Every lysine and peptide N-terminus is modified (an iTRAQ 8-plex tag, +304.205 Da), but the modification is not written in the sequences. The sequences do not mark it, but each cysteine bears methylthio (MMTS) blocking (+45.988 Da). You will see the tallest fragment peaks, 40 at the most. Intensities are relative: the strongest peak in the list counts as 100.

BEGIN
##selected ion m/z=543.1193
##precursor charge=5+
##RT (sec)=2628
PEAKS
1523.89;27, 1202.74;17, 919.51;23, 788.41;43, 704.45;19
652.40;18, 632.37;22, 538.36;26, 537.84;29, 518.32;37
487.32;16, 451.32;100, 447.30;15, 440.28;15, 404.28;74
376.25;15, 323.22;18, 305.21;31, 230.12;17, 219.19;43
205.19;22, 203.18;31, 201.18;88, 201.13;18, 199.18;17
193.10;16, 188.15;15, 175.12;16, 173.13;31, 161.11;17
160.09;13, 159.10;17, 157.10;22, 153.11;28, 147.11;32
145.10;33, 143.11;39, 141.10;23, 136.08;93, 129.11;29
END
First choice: VNNSSLIGVGYTQTLRPGVK (secure)
Modified residues: only the fixed ones
Molecular formula: C106[13C]14H203N33[15N]2O35
Intensity explained: 49%
Bonds covered: 11 of 19
Protein match: Non-selective voltage-gated ion channel VDAC2 (VDAC2, P45880)
Residues: 248-267
Species: Homo sapiens
Measured neutral mass: 2710.560 Da
Stretches of unproven order: S4-L6, I7-V9, G10-Y11, L15-R16, P17-V19
Identified fragments:
mz,ion
136.08,immonium Y
157.10,internal GV
173.13,internal SL-CO
201.13,internal SL
404.28,b1
451.32,y1
487.32,y6(2+)
518.32,b2
537.84,y7(2+)
632.37,b3
652.40,y9(2+)
704.45,y4
788.41,b5-H2O
919.51,b6
1202.74,y8
1523.89,y11

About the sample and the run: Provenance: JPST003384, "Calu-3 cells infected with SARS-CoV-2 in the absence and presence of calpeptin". Sample from Homo sapiens. The sample: strain: Calu-3; material: cells. The protease here was trypsin. Spectrometer: TripleTOF 5600.